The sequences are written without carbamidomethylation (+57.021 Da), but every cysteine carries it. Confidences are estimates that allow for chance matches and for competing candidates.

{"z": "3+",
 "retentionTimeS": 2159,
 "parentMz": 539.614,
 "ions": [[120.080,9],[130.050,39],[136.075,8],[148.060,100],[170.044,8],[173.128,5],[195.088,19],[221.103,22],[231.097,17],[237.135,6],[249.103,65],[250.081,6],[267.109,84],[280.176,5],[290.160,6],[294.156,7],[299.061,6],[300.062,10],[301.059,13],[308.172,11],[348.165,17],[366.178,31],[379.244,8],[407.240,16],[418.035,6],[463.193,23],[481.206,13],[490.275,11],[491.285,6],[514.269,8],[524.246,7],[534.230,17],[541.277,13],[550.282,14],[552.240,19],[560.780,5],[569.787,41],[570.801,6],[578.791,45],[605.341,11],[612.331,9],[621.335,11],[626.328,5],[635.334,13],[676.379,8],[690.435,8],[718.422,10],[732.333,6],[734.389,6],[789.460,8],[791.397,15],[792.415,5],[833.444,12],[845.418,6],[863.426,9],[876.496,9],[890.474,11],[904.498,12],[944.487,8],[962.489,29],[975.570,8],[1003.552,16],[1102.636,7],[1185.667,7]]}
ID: EHVDAPTLVHGIVTE, very strong, 99%
Molecular formula: C71H113N19O24
Theoretical neutral mass: 1615.8206 Da
Explained intensity: 63%
Cleavages seen: 10 of 14
Order not shown by the fragments: E1-H2, P6-L8, V13-T14
Matched peaks:
* 130.050 = y1-H2O
* 148.060 = y1
* 195.088 = HG internal
* 231.097 = y2-H2O
* 237.135 = HV internal
* 267.109 = b2
* 294.156 = VHG internal
* 308.172 = HGI internal
* 348.165 = b3-H2O
* 366.178 = b3
* 407.240 = LVHG internal
* 463.193 = b4-H2O
* 481.206 = b4
* 524.246 = a5
* 534.230 = b5-H2O
* 541.277 = b10-H2O++
* 550.282 = b10++
* 552.240 = b5
* 569.787 = b11-H2O++
* 578.791 = b11++
* 605.341 = PTLVHG internal
* 626.328 = y12++
* 635.334 = b12++
* 732.333 = b7-H2O
* 845.418 = b8-H2O
* 863.426 = b8
* 944.487 = b9-H2O
* 962.489 = b9

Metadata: Proteins were cut into peptides with trypsin. Precursors were fragmented using HCD; instrument: Q Exactive HF.